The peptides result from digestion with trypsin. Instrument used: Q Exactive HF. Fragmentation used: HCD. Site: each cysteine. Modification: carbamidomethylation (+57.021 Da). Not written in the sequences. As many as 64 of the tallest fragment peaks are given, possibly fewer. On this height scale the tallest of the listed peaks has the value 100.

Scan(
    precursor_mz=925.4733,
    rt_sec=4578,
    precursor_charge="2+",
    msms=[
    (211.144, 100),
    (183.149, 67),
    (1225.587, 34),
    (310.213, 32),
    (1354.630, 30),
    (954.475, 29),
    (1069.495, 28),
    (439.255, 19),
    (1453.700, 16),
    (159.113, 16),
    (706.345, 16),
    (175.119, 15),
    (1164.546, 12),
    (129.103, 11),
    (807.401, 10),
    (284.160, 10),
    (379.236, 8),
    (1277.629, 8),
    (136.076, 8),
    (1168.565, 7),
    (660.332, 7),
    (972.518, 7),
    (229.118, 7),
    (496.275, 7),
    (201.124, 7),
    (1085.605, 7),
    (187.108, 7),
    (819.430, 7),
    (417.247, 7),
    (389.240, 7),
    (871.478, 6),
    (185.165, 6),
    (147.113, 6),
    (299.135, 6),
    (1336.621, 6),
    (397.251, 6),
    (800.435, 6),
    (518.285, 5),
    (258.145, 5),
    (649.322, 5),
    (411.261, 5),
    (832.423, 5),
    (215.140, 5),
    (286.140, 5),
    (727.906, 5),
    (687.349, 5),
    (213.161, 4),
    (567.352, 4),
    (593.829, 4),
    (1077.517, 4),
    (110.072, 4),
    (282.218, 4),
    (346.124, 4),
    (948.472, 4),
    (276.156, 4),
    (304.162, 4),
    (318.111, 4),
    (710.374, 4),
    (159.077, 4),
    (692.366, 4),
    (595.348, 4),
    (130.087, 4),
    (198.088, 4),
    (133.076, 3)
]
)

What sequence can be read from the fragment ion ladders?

The precursor is at m/z 925.4733, its charge is 2+, and its neutral mass is 1848.932 Da.

For the y series, read from the C-terminus and start from water plus a proton (19.018):
y1 175.119: +156.101 = R
y2 304.162: +129.043 = E
y3 417.247: +113.085 = L/I
y5 660.332: +243.085 = a gap that could be D + Q, or E + N, or G + W
y6 807.401: +147.069 = F
y7 954.475: +147.074 = F
y8 1069.495: +115.020 = D
y9 1168.565: +99.070 = V
y10 1225.587: +57.022 = G
y11 1354.630: +129.043 = E
y12 1453.700: +99.070 = V
MH+ minus the last y ion: 396.24 = an unread stretch

For the b series, read from the N-terminus and start from a proton (1.007):
b2 187.108: +186.101 = a gap that could be S + V
b3 284.160: +97.052 = P

Between the cleavages of b 284.160 and y 1453.700, by the precursor mass: 113.09 = L/I

Together the steps give <gap 186.101>PLVEGVDFF<gap 243.085>LER, with each open stretch written as its mass. Mass does not tell L from I, so L stands for either.

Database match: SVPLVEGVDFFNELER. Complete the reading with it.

Gap 186.101 -> SV (186.100)
Gap 243.085 -> NE (243.086)
Calculated mass 1848.926 Da; observed 1848.932 Da.

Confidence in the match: 99%
Fragment matches: 159.113 (a2); 175.119 (y1); 187.108 (b2); 284.160 (b3); 286.140 (internal VEG); 304.162 (y2); 310.213 (internal VPL); 379.236 (b4-18); 417.247 (y3); 439.255 (internal PLVE); 496.275 (internal PLVEG); 595.348 (internal PLVEGV); 660.332 (y5); 807.401 (y6); 832.423 (y14(2+)); 954.475 (y7); 1069.495 (y8); 1168.565 (y9); 1225.587 (y10); 1336.621 (y11-18); 1354.630 (y11); 1453.700 (y12)